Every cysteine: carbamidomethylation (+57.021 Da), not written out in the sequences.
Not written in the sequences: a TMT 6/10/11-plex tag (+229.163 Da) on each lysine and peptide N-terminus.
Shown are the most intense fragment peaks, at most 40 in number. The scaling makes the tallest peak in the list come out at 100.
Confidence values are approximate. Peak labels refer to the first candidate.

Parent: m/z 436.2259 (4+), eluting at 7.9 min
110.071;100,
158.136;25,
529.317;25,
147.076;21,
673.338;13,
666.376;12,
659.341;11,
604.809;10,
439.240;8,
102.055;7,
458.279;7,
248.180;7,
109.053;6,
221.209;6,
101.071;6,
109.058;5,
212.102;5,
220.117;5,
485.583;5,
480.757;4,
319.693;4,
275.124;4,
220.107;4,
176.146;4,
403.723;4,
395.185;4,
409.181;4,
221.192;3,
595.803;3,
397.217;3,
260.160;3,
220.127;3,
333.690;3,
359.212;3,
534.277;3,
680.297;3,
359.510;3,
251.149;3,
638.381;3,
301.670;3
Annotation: 147.076 y1; 260.160 y2; 397.217 y3; 534.277 y4; 359.510 y9 3+; 359.212 b1; 458.279 b2; 529.317 b3; 666.376 b4; 333.690 b4 2+; 439.240 b6 2+; 604.809 b9 2+; 673.338 b10 2+; 480.757 b7-H2O 2+; 595.803 b9-H2O 2+; 638.381 a4; 212.102 internal-PN; 251.149 internal-HI; 275.124 internal-HH; 680.297 internal-PNTTEH; 101.071 imm Q; 102.055 imm E; 110.071 imm H
Proposed peptide: EVAHPNTTEHHIQ
Estimated probability: 99%
PTMs: only the fixed ones
Molecular formula: C72[13C]4H117N22[15N]O24
Monoisotopic mass: 1740.8746 Da
Cleavages seen: 9 of 12
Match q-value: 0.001
Species: Oceanidesulfovibrio marinus
Neutral mass: 1740.874 Da

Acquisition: The biological material was derived from Oceanidesulfovibrio marinus. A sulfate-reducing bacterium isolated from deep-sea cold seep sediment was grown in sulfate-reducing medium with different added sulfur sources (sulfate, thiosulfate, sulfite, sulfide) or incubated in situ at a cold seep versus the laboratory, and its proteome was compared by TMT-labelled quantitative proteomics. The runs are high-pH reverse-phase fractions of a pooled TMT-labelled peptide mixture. Conditions of this sample: run type: fraction series; strain: CS1; material: cells. Protease used: trypsin. Instrument and fragmentation method: Q Exactive Plus, HCD.